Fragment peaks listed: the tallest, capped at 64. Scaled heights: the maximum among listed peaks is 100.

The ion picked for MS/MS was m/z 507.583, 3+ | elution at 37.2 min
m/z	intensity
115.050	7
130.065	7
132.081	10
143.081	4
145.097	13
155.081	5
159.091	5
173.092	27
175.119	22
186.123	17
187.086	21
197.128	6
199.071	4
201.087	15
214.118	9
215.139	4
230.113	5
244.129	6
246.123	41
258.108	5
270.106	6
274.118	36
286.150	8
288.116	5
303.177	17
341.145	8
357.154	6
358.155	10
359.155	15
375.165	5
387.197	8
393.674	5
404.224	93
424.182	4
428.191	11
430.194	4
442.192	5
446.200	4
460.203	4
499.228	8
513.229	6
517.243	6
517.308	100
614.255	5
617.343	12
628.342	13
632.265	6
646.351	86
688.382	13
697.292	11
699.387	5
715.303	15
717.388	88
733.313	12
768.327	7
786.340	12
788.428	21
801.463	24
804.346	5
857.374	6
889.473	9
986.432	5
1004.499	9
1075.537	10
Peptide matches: {"SWTAADTAAQ[Deamidated]ITQR": "99%"}
Modified residues: deamidation on Q10 | Elemental formula: C64H101N19O24 | Explained intensity: 80% | Measured neutral mass: 1519.727 Da | Order not fixed by the main ion series: S1-W2
Explained peaks:
| m/z | ion |
|---|---|
| 175.119 | y1 |
| 303.177 | y2 |
| 404.224 | y3 |
| 517.308 | y4 |
| 646.351 | y5 |
| 717.388 | y6 |
| 788.428 | y7 |
| 889.473 | y8 |
| 1004.499 | y9 |
| 1075.537 | y10 |
| 274.118 | b2 |
| 375.165 | b3 |
| 446.200 | b4 |
| 517.243 | b5 |
| 632.265 | b6 |
| 733.313 | b7 |
| 804.346 | b8 |
| 286.150 | y2-NH3 |
| 387.197 | y3-NH3 |
| 628.342 | y5-H2O |
| 357.154 | b3-H2O |
| 428.191 | b4-H2O |
| 499.228 | b5-H2O |
| 614.255 | b6-H2O |
| 715.303 | b7-H2O |
| 786.340 | b8-H2O |
| 857.374 | b9-H2O |
| 246.123 | a2 |
| 143.081 | internal-AA |
| 145.097 | internal-TA-CO |
| 155.081 | internal-TA-H2O |
| 173.092 | internal-TA |
| 197.128 | internal-IT-H2O |
| 201.087 | internal-AQ[Deamidated] |
| 215.139 | internal-IT |
| 230.113 | internal-TQ |
| 244.129 | internal-TAA |
| 258.108 | internal-AAD |
| 270.106 | internal-ADT-H2O |
| 288.116 | internal-ADT |
| 359.155 | internal-TAAD |
| 159.091 | Imm-W |

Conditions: Derived from Homo sapiens. The peptides result from digestion with trypsin. The fragmentation method was HCD.